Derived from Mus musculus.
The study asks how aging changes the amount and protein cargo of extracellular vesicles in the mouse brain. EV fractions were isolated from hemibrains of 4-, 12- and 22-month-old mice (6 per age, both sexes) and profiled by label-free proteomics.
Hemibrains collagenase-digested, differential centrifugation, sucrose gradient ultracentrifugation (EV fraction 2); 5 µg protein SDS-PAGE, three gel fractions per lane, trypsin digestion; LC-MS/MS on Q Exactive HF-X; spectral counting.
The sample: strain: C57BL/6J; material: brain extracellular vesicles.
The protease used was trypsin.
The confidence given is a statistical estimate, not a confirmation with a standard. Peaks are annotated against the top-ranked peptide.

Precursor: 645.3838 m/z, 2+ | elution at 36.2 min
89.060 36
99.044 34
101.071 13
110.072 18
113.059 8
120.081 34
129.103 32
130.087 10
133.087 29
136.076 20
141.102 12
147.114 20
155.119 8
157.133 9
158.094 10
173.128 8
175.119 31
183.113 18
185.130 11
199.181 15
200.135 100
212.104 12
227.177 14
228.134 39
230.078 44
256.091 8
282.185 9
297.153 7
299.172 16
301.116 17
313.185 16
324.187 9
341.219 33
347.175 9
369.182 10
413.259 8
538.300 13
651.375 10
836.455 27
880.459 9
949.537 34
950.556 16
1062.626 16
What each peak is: 136.08 imm. Y; 158.09 y1-NH3; 175.12 y1; 228.13 b2; 299.17 int. LNA; 324.19 b3-NH3; 341.22 b3; 538.30 y4; 651.38 y5; 836.46 y7; 949.54 y8; 1062.63 y9
Candidate: NLLLNALYTVR
ID confidence: very strong
Next best: nothing close
Molecular formula: C59H100N16O16; Monoisotopic mass: 1288.7503 Da; Explained intensity: 30%; Bond coverage: 6 of 10; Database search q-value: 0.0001; Organism: Mus musculus; Neutral mass: 1288.753 Da; Order not shown by the fragments: N1-L2, N5-A6, Y8-V10